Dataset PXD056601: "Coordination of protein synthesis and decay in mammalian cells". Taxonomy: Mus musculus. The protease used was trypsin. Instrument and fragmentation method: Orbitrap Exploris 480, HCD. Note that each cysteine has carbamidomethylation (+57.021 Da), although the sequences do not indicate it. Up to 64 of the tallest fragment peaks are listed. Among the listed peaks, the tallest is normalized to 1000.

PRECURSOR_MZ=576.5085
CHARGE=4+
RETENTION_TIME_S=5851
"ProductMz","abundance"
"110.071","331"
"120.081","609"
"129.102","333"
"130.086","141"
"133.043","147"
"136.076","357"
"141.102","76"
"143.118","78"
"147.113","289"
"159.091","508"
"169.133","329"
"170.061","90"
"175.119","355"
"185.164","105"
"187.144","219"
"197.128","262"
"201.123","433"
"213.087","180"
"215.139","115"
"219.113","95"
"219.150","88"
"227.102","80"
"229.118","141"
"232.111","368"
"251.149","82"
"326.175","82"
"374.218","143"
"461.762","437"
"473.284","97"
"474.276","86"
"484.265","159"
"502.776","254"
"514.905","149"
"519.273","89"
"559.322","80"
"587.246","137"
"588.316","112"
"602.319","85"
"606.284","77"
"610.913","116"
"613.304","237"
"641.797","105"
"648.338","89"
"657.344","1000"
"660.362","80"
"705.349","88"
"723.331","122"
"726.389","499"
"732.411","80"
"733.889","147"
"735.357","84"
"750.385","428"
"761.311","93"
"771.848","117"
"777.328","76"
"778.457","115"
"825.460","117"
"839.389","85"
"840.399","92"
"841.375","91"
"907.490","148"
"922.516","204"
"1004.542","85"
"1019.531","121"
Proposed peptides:
- ADRDESSPYAAMLAAQDVAQR with a potassium ion in place of a proton (+37.956 Da) (unlocalised), 0.40
Marked peaks: [(136.076, "imm. Y"), (175.119, "y1"), (374.218, "y3"), (587.246, "b5"), (723.331, "y13^2"), (771.848, "y14^2"), (641.797, "y12^2"), (473.284, "y4"), (761.311, "b7"), (839.389, "b16^2"), (606.284, "y11^2")]